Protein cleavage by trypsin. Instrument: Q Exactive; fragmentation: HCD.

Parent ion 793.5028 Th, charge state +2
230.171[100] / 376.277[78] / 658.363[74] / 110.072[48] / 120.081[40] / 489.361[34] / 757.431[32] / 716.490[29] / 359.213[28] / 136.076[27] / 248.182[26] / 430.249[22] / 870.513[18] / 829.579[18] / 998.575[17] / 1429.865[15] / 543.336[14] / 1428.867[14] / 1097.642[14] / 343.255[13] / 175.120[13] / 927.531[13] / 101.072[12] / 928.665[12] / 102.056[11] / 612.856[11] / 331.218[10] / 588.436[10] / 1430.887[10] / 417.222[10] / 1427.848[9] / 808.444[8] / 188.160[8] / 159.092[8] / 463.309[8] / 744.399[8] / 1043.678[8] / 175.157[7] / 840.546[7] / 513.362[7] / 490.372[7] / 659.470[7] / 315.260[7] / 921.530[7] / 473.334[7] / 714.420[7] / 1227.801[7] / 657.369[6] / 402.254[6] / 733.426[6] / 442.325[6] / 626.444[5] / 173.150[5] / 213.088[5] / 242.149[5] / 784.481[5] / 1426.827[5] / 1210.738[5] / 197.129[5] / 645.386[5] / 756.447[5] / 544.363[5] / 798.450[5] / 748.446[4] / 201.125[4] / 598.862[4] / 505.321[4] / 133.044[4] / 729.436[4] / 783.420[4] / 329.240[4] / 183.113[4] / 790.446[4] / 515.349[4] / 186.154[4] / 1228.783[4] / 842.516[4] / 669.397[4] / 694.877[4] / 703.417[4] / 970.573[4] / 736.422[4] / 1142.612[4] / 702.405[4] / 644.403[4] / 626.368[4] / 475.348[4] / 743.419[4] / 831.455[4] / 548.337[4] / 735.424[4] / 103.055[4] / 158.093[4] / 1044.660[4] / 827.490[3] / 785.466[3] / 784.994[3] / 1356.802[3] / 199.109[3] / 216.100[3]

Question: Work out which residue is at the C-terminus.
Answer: K = lysine.

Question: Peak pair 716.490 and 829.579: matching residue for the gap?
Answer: A difference of 113.089 is observed; it matches leucine or isoleucine (L/I), residue mass 113.084.

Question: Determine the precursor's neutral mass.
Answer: From (m/z − 1.00728) × 2 we get 1584.991 Da.

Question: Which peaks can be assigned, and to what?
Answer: 376.277 y(1), 489.361 y(2), 588.436 y(3), 659.470 y(4), 716.490 y(5), 829.579 y(6), 1043.678 y(8), 1227.801 y(10), 359.213 b(1), 430.249 b(2), 543.336 b(3), 658.363 b(4), 757.431 b(5), 870.513 b(6), 927.531 b(7), 998.575 b(8), 1097.642 b(9), 1210.738 b(10), 331.218 a(1), 402.254 a(2), 515.349 a(3), 729.436 a(5), 842.516 a(6), 970.573 a(8), 784.994 parent-NH3++, 242.149 int(LGA), 102.056 E immonium, 230.171 cleaved tag

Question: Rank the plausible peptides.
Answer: (tmt)-EALDVLGAVLK(tmt), very high, 99%

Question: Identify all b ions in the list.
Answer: b1, b2, b3, b4, b5, b6, b7, b8, b9 and b10.

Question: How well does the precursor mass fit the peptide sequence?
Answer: The m/z calculates to 793.5001, so the error is +3.4 ppm.

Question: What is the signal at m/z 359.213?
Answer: Assignment for m/z 359.213: b(1), i.e. the first residue (E), charge 1+.

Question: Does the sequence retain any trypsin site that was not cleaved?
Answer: None.